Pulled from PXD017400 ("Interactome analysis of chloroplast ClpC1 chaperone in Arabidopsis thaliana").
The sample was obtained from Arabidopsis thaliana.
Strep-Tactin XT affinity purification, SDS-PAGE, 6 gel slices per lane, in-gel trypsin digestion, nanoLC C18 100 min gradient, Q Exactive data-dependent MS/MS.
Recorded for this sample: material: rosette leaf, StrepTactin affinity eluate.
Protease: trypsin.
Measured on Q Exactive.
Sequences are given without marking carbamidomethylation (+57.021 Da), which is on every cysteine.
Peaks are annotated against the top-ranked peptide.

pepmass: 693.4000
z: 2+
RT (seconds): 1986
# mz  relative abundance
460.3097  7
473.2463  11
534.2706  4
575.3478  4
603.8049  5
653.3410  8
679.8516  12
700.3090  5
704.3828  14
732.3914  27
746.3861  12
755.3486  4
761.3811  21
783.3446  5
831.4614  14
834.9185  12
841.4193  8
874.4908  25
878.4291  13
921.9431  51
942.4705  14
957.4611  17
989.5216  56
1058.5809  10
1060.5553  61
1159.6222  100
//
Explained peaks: {"y4": 460.3097, "y5": 575.3478, "y6": 704.3828, "y8": 874.4908, "y9": 989.5216, "y10": 1060.5553, "y11": 1159.6222}
Hits:
1. IIVADGIEDVTIK 99%
PTMs: none
Formula: C62H108N14O21
Monoisotopic mass: 1384.7813 Da
Share of listed intensity explained: 52%
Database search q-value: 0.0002
Measured neutral mass: 1384.785 Da
Order taken from the database: G6-I7, V10-K13